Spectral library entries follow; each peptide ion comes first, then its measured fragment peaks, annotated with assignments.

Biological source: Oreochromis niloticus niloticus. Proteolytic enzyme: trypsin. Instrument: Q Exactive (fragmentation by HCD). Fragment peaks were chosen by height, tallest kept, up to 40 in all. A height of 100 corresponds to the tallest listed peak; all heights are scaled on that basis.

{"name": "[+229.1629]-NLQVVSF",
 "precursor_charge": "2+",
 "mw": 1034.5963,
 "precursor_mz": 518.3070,
 "masses": [101.072, 103.055, 110.072, 120.081, 136.076, 159.092, 159.113, 166.087, 167.056, 186.113, 187.108, 207.113, 214.108, 230.171, 235.108, 237.665, 248.181, 253.119, 293.182, 299.062, 316.218, 344.214, 344.977, 359.029, 376.277, 377.240, 429.303, 457.298, 473.330, 474.325, 523.345, 524.309, 557.362, 584.354, 585.357, 620.326, 656.432, 684.426, 725.405, 783.494],
 "heights": [6, 3, 9, 64, 6, 3, 5, 59, 10, 5, 9, 12, 6, 27, 8, 4, 9, 35, 7, 28, 3, 27, 6, 4, 15, 5, 6, 29, 6, 20, 4, 3, 8, 5, 100, 5, 11, 49, 4, 9],
 "ion": ["immonium Q", "", "", "immonium F", "", "", "int VS-CO", "y1", "", "", "int VS", "", "", "cleaved tag", "y2-H2O", "", "", "y2", "", "", "a1", "b1", "", "", "", "", "a2", "b2", "", "", "", "", "a3", "", "b3", "", "a4", "b4", "", "b5"]}
Probability correct: 0.99

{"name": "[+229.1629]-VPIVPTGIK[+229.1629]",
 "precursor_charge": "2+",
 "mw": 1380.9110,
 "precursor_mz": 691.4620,
 "masses": [101.071, 110.071, 120.081, 136.076, 159.092, 171.113, 173.149, 175.156, 176.160, 183.149, 186.153, 188.160, 211.144, 229.166, 230.170, 248.180, 301.243, 310.212, 328.236, 329.238, 343.254, 372.744, 376.275, 414.290, 424.263, 473.330, 480.306, 480.804, 489.359, 529.839, 530.340, 539.374, 546.381, 565.860, 610.451, 638.445, 647.431, 744.481, 843.549, 1053.685],
 "heights": [4, 22, 11, 4, 3, 3, 4, 4, 6, 11, 4, 6, 21, 4, 100, 37, 48, 7, 3, 62, 3, 4, 25, 5, 3, 3, 3, 4, 4, 3, 5, 8, 8, 4, 3, 8, 3, 57, 7, 29],
 "ion": ["", "", "", "", "", "int GI", "", "", "", "int PI-CO", "", "", "int PI", "", "cleaved tag", "", "a1", "int PIV", "", "b1", "", "y5++", "y1", "", "", "", "", "", "y2", "", "", "b3", "y3", "", "a4", "b4", "y4", "y5", "y6", "y8"]}
Probability correct: 0.99

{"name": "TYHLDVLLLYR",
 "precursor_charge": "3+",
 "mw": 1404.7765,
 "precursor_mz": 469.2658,
 "masses": [110.071, 116.071, 120.081, 136.076, 158.092, 159.091, 175.119, 183.149, 199.180, 206.092, 209.103, 211.144, 227.175, 230.170, 248.180, 249.159, 251.150, 301.129, 315.259, 321.155, 338.182, 343.254, 348.166, 366.175, 376.275, 383.215, 388.239, 402.176, 433.297, 451.266, 456.338, 501.323, 512.257, 564.350, 569.422, 625.341, 630.287, 671.392, 738.424, 835.479],
 "heights": [91, 11, 17, 37, 20, 34, 100, 28, 15, 12, 11, 10, 11, 64, 11, 11, 17, 10, 18, 25, 32, 59, 12, 21, 15, 27, 25, 30, 31, 53, 100, 14, 26, 50, 92, 44, 29, 9, 10, 9],
 "ion": ["immonium H", "", "", "immonium Y", "y1-NH3", "", "y1", "", "", "", "", "", "", "", "", "", "", "", "", "y2-NH3", "y2", "", "", "int HLD", "", "", "", "b3", "", "y3", "", "", "", "y4", "", "", "b5", "", "", ""]}
Probability correct: 0.99

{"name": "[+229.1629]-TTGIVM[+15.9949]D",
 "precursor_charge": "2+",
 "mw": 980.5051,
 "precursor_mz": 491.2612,
 "masses": [134.045, 143.046, 146.045, 166.087, 171.040, 180.029, 189.051, 198.040, 199.072, 213.087, 217.065, 217.082, 230.085, 230.171, 245.078, 247.112, 263.070, 264.054, 281.081, 303.223, 316.151, 331.218, 376.276, 380.149, 432.267, 445.262, 459.262, 461.293, 471.277, 473.329, 488.283, 489.288, 502.284, 573.374, 574.378, 601.369, 602.373, 630.343, 673.446, 701.441],
 "heights": [3, 3, 2, 20, 6, 2, 15, 3, 6, 3, 2, 50, 3, 10, 2, 5, 5, 7, 37, 2, 10, 7, 3, 3, 7, 5, 11, 3, 4, 3, 2, 67, 2, 2, 41, 3, 100, 3, 7, 37],
 "ion": ["y1", "", "", "", "", "", "", "", "", "", "", "y2-CH4SO", "", "cleaved tag", "", "int VM[+15.9949]", "y2-H2O", "", "y2", "a1", "y3-CH4SO", "b1", "", "y3", "b2", "", "p-CH4SO++", "a3", "b3-H2O", "", "", "b3", "", "", "a4", "", "b4", "", "a5", "b5"]}
Probability correct: 0.99

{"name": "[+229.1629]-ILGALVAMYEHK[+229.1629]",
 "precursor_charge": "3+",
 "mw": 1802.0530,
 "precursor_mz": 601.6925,
 "masses": [104.053, 110.071, 120.081, 136.076, 156.076, 171.113, 221.103, 230.170, 242.149, 257.170, 265.118, 267.115, 278.169, 293.113, 312.686, 315.259, 321.691, 343.254, 349.243, 376.275, 398.777, 403.223, 434.296, 456.338, 468.743, 504.263, 513.331, 556.401, 584.396, 624.366, 642.377, 669.486, 696.478, 697.480, 796.549, 805.439, 867.585, 936.479, 998.625, 1007.517],
 "heights": [32, 44, 4, 56, 5, 4, 5, 58, 5, 49, 4, 7, 4, 4, 15, 9, 6, 18, 7, 72, 16, 9, 5, 10, 6, 4, 55, 9, 75, 9, 28, 8, 4, 100, 34, 25, 41, 14, 9, 13],
 "ion": ["immonium M", "immonium H", "", "immonium Y", "", "int LG", "", "cleaved tag", "int LGA", "y2++", "int YE-CO", "", "", "int YE", "y3-H2O++", "a1", "y3++", "b1", "", "y1", "", "y4++", "", "b2", "y5++", "y6++", "y2", "a4", "b4", "y3-H2O", "y3", "a5", "", "b5", "b6", "y4", "b7", "y5", "b8", "y6"]}
Probability correct: 0.99